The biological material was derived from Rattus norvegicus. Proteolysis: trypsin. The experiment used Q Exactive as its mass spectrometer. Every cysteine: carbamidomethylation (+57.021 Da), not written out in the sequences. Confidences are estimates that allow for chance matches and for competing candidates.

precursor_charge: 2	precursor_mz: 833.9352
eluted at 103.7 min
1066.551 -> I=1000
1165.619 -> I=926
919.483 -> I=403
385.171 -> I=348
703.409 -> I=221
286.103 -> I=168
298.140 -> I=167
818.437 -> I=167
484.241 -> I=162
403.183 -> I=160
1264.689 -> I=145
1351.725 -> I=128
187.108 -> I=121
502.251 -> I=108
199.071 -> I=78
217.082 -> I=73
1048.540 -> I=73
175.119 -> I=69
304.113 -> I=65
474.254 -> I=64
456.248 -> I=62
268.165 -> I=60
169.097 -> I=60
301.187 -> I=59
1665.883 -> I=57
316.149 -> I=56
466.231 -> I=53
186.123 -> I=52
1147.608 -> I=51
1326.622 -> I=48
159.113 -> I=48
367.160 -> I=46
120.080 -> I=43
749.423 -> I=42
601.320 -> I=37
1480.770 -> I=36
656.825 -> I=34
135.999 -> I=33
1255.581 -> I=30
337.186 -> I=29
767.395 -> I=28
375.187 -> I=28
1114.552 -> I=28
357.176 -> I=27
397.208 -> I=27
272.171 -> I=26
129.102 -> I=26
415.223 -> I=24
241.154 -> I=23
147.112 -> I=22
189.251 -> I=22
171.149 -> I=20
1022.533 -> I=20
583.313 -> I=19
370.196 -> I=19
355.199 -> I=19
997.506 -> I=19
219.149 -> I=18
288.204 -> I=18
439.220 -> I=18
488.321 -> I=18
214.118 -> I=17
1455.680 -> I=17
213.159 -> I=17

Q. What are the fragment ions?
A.
mz,ion
120.080,imm F
159.113,a2
169.097,b2-H2O
175.119,y1
187.108,b2
199.071,internal SE-H2O
217.082,internal SE
286.103,internal SES-H2O
288.204,y2
298.140,b3-H2O
304.113,internal SES
316.149,b3
375.187,a4
385.171,b4-H2O
403.183,b4
474.254,a5
484.241,b5-H2O
488.321,y4
502.251,b5
583.313,y10^2+
601.320,b6
703.409,y6
818.437,y7
919.483,y8
1048.540,y9-H2O
1066.551,y9
1147.608,y10-H2O
1165.619,y10
1264.689,y11
1351.725,y12
1480.770,y13

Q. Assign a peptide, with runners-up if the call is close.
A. VSESVVFTDTNSILR
Certainty: almost certain
Other candidates: nothing close